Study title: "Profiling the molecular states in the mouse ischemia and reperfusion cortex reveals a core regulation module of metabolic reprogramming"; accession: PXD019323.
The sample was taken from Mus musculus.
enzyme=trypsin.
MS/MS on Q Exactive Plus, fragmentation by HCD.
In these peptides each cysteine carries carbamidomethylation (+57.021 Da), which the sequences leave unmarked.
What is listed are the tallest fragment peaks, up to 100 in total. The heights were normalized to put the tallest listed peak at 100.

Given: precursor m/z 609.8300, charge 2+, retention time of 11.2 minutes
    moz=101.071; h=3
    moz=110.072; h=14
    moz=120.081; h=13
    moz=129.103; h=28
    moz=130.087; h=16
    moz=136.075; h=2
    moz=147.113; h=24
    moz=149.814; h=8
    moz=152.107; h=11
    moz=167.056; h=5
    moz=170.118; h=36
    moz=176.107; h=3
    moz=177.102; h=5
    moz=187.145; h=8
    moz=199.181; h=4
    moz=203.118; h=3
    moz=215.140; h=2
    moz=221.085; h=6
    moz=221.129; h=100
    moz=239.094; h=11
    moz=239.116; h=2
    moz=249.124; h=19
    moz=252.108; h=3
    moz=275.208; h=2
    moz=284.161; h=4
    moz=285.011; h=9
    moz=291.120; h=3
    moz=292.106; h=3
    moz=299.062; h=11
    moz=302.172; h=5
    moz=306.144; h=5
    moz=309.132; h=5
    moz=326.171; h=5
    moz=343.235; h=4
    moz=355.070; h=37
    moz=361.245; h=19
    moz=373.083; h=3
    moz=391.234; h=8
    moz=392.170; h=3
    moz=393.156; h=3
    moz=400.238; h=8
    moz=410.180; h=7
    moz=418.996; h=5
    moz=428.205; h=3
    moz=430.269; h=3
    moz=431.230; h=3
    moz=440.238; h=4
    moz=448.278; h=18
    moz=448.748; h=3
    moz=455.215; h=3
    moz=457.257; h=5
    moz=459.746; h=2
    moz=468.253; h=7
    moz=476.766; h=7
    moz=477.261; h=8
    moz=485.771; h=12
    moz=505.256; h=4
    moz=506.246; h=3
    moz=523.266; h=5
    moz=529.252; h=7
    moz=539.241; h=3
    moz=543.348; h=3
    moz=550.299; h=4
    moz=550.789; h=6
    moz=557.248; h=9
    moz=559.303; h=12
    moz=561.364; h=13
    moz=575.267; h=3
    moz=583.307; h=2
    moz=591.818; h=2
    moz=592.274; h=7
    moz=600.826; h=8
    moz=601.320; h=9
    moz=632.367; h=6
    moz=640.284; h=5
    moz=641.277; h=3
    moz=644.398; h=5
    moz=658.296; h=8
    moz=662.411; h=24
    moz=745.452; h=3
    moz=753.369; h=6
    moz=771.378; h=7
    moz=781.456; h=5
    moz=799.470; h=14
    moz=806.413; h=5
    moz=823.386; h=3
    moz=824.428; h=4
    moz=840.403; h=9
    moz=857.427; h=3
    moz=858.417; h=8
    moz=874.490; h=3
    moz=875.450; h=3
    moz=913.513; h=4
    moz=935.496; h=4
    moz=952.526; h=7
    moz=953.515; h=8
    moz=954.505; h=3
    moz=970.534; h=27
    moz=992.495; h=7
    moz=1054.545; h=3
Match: TFGNHTLSK[hydroxyisobutyryl]K
Certainty: 90%
Theoretical neutral mass: 1217.6404 Da
Mass error: +4.1 ppm
Explained intensity: 67%
Bonds covered: 9 of 9
Protein match: Oxidation resistance protein 1 (Oxr1, Q4KMM3)
Residues: 843-852
Measured neutral mass: 1217.645 Da
Order not shown by the fragments: none
Fragment matches: 110.072 is imm. H, 120.081 is imm. F, 129.103 is y1-H2O, 130.087 is y1-NH3, 147.113 is y1, 187.145 is int(TL-CO), 215.140 is int(TL), 221.129 is a2, 239.116 is int(HT), 249.124 is b2, 252.108 is int(NH), 284.161 is int(SK[hydroxyisobutyryl]-H2O), 302.172 is int(SK[hydroxyisobutyryl]), 306.144 is b3, 309.132 is int(GNH), 343.235 is y2-H2O, 361.245 is y2, 391.234 is y6-H2O++, 400.238 is y6++, 410.180 is int(GNHT), 430.269 is y3-H2O, 448.278 is y3, 448.748 is y7-NH3++, 457.257 is y7++, 476.766 is y8-H2O++, 477.261 is y8-NH3++, 485.771 is y8++, 529.252 is a5, 539.241 is b5-H2O, 543.348 is y4-H2O, 550.299 is y9-H2O++, 550.789 is y9-NH3++, 557.248 is b5, 559.303 is y9++, 561.364 is y4, 600.826 is p-H2O++, 601.320 is p-NH3++, 640.284 is b6-H2O, 644.398 is y5-H2O, 658.296 is b6, 662.411 is y5, 753.369 is b7-H2O, 771.378 is b7, 781.456 is y6-H2O, 799.470 is y6, 840.403 is b8-H2O, 858.417 is b8, 913.513 is y7, 952.526 is y8-H2O, 953.515 is y8-NH3, 970.534 is y8